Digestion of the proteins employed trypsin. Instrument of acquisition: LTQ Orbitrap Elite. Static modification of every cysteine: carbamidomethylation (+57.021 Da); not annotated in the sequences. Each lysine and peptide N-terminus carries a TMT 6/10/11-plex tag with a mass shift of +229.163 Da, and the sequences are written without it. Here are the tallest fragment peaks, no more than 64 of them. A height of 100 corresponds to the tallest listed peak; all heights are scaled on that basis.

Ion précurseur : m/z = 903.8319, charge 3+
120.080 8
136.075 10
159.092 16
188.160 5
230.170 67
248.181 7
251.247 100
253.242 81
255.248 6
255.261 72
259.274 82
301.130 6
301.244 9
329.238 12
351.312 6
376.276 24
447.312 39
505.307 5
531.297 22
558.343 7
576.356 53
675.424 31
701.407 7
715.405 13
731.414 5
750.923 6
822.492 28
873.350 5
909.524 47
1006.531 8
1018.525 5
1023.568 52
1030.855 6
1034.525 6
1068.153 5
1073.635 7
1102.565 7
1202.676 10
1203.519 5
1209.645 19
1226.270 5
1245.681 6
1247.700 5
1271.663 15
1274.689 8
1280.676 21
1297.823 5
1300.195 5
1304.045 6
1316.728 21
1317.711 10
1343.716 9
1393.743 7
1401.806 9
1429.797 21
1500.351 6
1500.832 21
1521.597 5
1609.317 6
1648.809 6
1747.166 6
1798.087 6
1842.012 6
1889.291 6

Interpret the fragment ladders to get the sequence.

The precursor m/z of 903.8319 at charge 3+ translates to a neutral mass of 2708.474 Da.

y ions in order from the C-terminus, measured from water plus a proton (19.018):
y1 376.276: +357.258 = K(+229.16)
y2 447.312: +71.036 = A
y3 576.356: +129.044 = E
y4 675.424: +99.068 = V
y5 822.492: +147.068 = F
y6 909.524: +87.032 = S
y7 1023.568: +114.044 = N
y8 1209.645: +186.077 = W
y9 1280.676: +71.031 = A
From the last y ion to the intact peptide (MH+): 1428.81 = a gap that this step does not resolve

For the b series, read from the N-terminus and start from a proton (1.007):
b1 329.238: +328.231 = V with the terminal +229.16
b3 531.297: +202.059 = a gap consistent with A + M, or D + S
b? 1073.635: +542.338 = a gap that this step does not resolve
b? 1202.676: +129.041 = E
b? 1316.728: +114.052 = N
b? 1429.797: +113.069 = L/I
b? 1500.832: +71.035 = A

Partial sequence: V{202.059}{542.338}ENLAWNSFVEAK. Each L may be isoleucine.

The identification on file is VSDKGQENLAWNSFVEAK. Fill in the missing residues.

202.059 = SD (calculated 202.059)
542.338 = K[TMT6plex]GQ (calculated 542.338)
The whole peptide comes to 2708.474 Da, against 2708.474 measured.

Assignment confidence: 99%
Peak annotations: 376.276 = y1 +K, 447.312 = y2 +A, 576.356 = y3 +E, 675.424 = y4 +V, 822.492 = y5 +F, 909.524 = y6 +S, 1023.568 = y7 +N, 1209.645 = y8 +W, 1280.676 = y9 +A, 329.238 = b1 +V, 531.297 = b3 +SD, 1073.635 = b6 +KGQ, 1202.676 = b7 +E, 1316.728 = b8 +N, 1429.797 = b9 +L, 715.405 = b9^2+, 1500.832 = b10 +A, 750.923 = b10^2+, 558.343 = y3-H2O, 1006.531 = y7-NH3, 301.244 = a1, 1401.806 = a9, 301.130 = internal-WN, 120.080 = imm. F, 159.092 = imm. W, 230.170 = tag ion